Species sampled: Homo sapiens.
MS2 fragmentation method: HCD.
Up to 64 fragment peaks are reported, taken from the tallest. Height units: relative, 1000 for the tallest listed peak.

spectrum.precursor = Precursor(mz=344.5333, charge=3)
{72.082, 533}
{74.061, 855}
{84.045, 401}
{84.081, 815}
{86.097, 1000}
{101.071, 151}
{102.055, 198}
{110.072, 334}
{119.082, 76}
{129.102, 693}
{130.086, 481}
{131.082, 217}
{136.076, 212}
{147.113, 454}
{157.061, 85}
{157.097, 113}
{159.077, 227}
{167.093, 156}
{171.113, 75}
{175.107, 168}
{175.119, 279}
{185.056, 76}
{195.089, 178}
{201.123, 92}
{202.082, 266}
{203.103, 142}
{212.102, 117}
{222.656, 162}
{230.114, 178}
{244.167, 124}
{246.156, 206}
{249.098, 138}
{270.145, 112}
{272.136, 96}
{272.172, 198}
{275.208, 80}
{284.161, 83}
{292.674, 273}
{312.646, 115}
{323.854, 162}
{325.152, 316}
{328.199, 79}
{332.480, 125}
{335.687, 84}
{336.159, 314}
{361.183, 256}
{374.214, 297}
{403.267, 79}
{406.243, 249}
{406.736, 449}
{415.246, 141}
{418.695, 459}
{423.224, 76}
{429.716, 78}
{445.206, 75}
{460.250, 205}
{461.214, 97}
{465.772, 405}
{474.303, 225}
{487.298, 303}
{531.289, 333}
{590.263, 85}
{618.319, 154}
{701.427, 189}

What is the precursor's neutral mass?
1030.578 Da, where the mass equals 3 times (m/z − 1.00728).

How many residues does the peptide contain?
Peptide length = 9 residues.

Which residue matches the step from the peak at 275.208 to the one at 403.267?
A residue mass of 128.059, that of glutamine (Q), matches the observed gap of 128.059.

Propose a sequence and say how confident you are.
1. TTQNLAQKK (0.99)

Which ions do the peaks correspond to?
147.11 y1; 74.06 y1^2; 275.21 y2; 403.27 y3; 474.30 y4; 701.43 y6; 415.25 y7^2; 465.77 y8^2; 203.10 b2; 445.21 b4; 129.10 y1-H2O; 130.09 y1-NH3; 406.74 y7-NH3^2; 175.11 a2; 328.20 internal AQK; 84.05 imm Q-NH3; 84.08 imm K-NH3; 86.10 imm L/I; 101.07 imm Q

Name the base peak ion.
m/z 86.097 is imm L/I: the immonium ion of leucine or isoleucine.

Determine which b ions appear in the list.
b2 and b4.